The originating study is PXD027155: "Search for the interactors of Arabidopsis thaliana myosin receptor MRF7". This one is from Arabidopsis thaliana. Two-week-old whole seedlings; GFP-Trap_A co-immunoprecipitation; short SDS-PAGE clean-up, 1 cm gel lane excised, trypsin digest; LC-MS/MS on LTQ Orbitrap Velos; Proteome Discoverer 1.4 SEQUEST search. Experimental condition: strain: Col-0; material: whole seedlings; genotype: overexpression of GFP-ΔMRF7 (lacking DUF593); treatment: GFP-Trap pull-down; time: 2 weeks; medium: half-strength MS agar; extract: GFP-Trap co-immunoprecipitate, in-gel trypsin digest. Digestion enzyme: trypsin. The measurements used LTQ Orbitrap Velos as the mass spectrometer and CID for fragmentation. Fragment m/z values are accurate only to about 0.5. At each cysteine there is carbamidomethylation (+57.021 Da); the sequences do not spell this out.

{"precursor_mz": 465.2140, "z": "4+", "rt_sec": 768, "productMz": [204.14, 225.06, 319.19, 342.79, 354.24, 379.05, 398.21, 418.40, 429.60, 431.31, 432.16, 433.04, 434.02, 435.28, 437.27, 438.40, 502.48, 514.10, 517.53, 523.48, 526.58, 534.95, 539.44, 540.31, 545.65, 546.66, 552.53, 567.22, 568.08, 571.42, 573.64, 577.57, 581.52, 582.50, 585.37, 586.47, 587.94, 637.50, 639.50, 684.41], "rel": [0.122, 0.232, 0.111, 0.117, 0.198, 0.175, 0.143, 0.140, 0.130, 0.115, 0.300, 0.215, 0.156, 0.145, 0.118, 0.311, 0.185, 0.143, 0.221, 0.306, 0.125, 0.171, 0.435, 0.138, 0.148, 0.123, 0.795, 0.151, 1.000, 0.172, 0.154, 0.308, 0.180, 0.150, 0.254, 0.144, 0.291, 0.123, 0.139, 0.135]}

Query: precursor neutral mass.
That works out to 1856.827 Da: (m/z − 1.00728) × 4.

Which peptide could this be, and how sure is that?
SHEVKDEGYEVEHDGK [99%]

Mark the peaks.
| m/z | ion |
|---|---|
| 204.14 | y2 |
| 319.19 | y3 |
| 585.37 | y5 |
| 684.41 | y6 |
| 517.53 | y9++ |
| 639.50 | y11++ |
| 225.06 | b2 |
| 354.24 | b3 |
| 581.52 | b5 |
| 523.48 | b9++ |
| 587.94 | b10++ |
| 637.50 | b11++ |
| 552.53 | b14+++ |
| 435.28 | b4-H2O |

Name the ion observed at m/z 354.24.
Peak at m/z 354.24, assigned b3: the first 3 residues (SHE), charge 1+.

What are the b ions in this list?
b2, b3, b5, b9, b10, b11 and b14.